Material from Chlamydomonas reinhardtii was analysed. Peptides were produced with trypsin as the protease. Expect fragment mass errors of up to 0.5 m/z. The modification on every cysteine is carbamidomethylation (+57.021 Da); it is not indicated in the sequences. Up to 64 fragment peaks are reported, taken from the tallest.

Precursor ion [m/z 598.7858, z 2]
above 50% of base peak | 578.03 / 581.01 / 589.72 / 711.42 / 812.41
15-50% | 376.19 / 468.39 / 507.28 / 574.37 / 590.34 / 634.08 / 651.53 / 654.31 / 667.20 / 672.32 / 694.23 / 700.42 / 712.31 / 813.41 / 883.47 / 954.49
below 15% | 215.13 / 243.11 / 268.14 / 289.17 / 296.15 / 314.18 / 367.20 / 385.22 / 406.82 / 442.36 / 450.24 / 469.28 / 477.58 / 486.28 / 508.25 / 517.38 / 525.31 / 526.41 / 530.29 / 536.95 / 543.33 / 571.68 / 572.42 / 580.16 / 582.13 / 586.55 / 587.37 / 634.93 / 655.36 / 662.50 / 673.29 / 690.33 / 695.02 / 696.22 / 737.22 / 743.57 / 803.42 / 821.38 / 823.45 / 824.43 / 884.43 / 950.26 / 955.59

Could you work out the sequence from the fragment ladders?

Converting the precursor at m/z 598.7858 (2+) to neutral mass gives 1195.557 Da.

The y ladder begins at 19.018 (water plus a proton) and is read from the C-terminus:
y2 289.17: +270.15 = a gap that could be N + R
y3 376.19: +87.02 = S
y4 507.28: +131.09 = M
y5 654.31: +147.03 = F
y6 711.42: +57.11 = G
y7 812.41: +100.99 = T
y8 883.47: +71.06 = A
y9 954.49: +71.02 = A
What is left from the last y ion to MH+: 242.07 = a gap that could be E + L/I, or K/Q + N

The b-ion series, read from the N-terminus, with a start of 1.007 (one proton):
b2 243.11: +242.10 = a gap that could be E + L/I, or K/Q + N
b3 314.18: +71.07 = A
b4 385.22: +71.04 = A
b5 486.28: +101.06 = T
b6 543.33: +57.05 = G
b7 690.33: +147.00 = F
b8 821.38: +131.05 = M
From the final b ion to the full peptide (MH+, water subtracted): 357.17 = residues left unassigned

That gives {242.10}AATGFMS{270.15}; these steps do not settle the rest.

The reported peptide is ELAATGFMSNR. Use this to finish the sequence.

242.10 Da is EL, whose residues add up to 242.127.
270.15 Da is NR, whose residues add up to 270.144.
The whole peptide comes to 1195.566 Da, against 1195.557 measured.

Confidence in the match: near certain, 99%
Ion assignments: 289.17 -> y2, 376.19 -> y3, 507.28 -> y4, 654.31 -> y5, 711.42 -> y6, 812.41 -> y7, 406.82 -> y7^2+, 883.47 -> y8, 442.36 -> y8^2+, 954.49 -> y9, 243.11 -> b2, 314.18 -> b3, 385.22 -> b4, 486.28 -> b5, 543.33 -> b6, 690.33 -> b7, 821.38 -> b8, 296.15 -> b3-H2O, 367.20 -> b4-H2O, 525.31 -> b6-H2O, 672.32 -> b7-H2O, 803.42 -> b8-H2O, 215.13 -> a2, 589.72 -> precursor-H2O^2+, 508.25 -> y4 iso1, 655.36 -> y5 iso1, 673.29 -> b7-H2O iso1, 712.31 -> y6 iso1, 813.41 -> y7 iso1, 884.43 -> y8 iso1, 955.59 -> y9 iso1